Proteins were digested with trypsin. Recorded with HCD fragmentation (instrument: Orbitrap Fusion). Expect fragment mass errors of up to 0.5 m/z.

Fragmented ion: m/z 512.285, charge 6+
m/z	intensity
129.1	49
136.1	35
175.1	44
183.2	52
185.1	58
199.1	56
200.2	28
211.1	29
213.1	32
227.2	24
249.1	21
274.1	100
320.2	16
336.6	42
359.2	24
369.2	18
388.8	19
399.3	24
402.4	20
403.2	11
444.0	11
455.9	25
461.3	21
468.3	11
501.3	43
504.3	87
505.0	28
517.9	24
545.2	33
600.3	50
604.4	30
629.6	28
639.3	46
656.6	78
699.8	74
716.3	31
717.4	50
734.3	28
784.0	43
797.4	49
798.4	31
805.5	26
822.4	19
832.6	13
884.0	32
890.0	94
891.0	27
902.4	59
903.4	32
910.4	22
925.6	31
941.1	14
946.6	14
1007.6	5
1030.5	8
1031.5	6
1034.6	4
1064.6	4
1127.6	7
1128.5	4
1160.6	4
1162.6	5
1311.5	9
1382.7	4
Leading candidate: VLALAALHHHVDVASEDALVPLASHLDVR - secure, 99%
PTMs: none | Monoisotopic mass: 3067.6567 Da | Explained intensity: 37% | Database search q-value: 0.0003 | Neutral mass: 3067.666 Da | Residues whose order the peaks leave open: V1-L2, A3-A5, A6-V11, D12-E16, L19-V20, A23-S24, H25-D27
Interpreted peaks:
274.1 y2
890.0 b17++
504.3 y9++
185.1 a2
797.4 y7
639.3 y5
175.1 y1
213.1 b2
925.6 b18++
798.4 y7 isotope
455.9 y8++
399.3 y7++
910.4 y8
369.2 a4
320.2 y5++
832.6 b16++
468.3 b5
1127.6 b22-H2O++
1162.6 b11
1007.6 y9